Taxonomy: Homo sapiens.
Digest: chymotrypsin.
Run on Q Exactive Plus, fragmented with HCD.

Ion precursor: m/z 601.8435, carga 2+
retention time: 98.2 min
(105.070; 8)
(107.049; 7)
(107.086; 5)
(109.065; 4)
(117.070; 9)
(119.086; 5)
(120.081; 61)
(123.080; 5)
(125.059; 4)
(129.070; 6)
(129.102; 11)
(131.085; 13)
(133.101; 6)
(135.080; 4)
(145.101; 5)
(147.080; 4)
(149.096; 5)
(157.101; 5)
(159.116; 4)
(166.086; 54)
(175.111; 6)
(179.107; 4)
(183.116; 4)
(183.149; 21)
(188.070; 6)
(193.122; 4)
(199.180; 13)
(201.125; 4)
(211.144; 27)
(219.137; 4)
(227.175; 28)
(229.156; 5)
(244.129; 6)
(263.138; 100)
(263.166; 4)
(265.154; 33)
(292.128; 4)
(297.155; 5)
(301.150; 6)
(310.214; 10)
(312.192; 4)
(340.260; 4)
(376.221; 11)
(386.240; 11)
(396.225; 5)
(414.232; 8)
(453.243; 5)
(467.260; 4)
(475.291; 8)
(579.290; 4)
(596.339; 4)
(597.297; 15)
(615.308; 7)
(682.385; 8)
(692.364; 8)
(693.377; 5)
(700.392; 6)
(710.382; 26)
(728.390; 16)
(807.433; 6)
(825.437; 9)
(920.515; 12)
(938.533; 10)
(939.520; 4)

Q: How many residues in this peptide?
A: It has 13 residues.

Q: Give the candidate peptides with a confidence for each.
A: SGVGIGGSIPIVF, probability 99%

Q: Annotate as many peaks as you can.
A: {"120.081": "immonium F", "166.086": "y(1)", "265.154": "y(2)", "710.382": "b(9)-H2O", "728.390": "b(9)", "597.297": "b(8)-H2O", "920.515": "b(11)-H2O", "386.240": "a(5)", "938.533": "b(11)", "310.214": "internal-PIV", "825.437": "b(10)", "414.232": "b(5)", "475.291": "y(4)", "615.308": "b(8)", "301.150": "b(4)", "807.433": "b(10)-H2O", "244.129": "b(3)", "396.225": "b(5)-H2O", "453.243": "b(6)-H2O"}

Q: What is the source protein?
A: Synaptic vesicle glycoprotein 2A (SV2A, Q7L0J3), residues 265 to 277.

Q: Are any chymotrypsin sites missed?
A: Zero.